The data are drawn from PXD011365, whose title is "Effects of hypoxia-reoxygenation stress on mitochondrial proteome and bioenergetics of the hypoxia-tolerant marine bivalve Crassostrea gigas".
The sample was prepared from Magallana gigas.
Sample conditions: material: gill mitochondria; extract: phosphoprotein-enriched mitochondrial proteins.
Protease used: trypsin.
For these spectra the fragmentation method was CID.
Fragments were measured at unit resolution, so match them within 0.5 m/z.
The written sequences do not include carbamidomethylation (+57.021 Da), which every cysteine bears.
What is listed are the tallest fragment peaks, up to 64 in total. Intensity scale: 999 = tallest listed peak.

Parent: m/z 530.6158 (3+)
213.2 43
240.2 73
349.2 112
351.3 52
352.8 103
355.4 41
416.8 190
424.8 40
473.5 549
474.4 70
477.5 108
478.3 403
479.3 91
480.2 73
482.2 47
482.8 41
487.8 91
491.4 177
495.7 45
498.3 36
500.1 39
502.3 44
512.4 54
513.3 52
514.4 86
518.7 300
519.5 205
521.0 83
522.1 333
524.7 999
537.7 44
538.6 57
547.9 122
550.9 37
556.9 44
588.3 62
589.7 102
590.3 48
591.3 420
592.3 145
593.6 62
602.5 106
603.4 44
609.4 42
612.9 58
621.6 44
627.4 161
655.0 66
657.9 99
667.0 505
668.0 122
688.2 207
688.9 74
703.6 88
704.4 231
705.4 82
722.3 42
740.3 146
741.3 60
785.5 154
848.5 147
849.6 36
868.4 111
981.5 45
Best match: EKEEELKILESSR
Estimated probability: 0.99
Matched intensity: 60%; Bonds covered: 9 of 12; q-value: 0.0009; Order taken from the database: S11-R13
Explained peaks: 524.7 = precursor-H2O³⁺; 473.5 = y8²⁺; 667.0 = y11²⁺; 591.3 = y5; 478.3 = y4; 704.4 = y6; 416.8 = y7²⁺; 491.4 = b8-H2O²⁺; 627.4 = b5-H2O; 740.3 = b6-H2O; 592.3 = y5 isotope; 547.9 = b9-H2O²⁺; 349.2 = y3; 868.4 = b7-H2O; 602.5 = y10²⁺; 352.8 = y6²⁺; 657.9 = y11-H2O²⁺; 487.8 = y12³⁺; 479.3 = y4 isotope; 705.4 = y6 isotope; 741.3 = b6-H2O isotope; 981.5 = b8-H2O; 556.9 = b9²⁺; 621.6 = b10²⁺; 498.3 = b4-H2O